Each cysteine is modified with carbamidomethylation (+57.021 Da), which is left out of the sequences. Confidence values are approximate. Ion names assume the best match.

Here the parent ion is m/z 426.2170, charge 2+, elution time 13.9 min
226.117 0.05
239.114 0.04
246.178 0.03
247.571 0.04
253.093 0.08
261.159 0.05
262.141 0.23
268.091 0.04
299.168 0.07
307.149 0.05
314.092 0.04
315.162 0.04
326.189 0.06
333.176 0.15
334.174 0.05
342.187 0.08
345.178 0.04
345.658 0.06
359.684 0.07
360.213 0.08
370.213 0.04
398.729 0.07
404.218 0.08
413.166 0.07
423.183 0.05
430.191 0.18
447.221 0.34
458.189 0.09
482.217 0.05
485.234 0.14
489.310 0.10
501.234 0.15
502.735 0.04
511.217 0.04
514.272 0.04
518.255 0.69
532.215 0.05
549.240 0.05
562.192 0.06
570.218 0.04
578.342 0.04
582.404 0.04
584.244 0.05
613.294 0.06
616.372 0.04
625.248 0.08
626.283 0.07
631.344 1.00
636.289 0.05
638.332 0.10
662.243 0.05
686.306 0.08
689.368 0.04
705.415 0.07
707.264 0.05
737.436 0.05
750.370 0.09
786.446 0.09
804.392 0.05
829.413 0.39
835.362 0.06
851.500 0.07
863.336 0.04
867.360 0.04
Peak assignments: 262.141 y2 +DK, 333.176 y3 +A, 447.221 y4 +N, 518.255 y5 +A, 631.344 y6 +L, 334.174 b3 +GYL, 315.162 y3-H2O, 430.191 y4-NH3, 501.234 y5-NH3
Sequence: GYLANADK
Confidence: secure, 99%
Modifications: none; Theoretical neutral mass: 850.4185 Da; Bond coverage: 5 of 7; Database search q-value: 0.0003; Observed mass: 850.419 Da; Order not shown by the fragments: G1-Y2, D7-K8

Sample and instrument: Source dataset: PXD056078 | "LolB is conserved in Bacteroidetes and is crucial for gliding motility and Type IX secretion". The biological material was derived from Flavobacterium johnsoniae. Protease for the digest: trypsin. Mass spectrometer used: timsTOF Pro.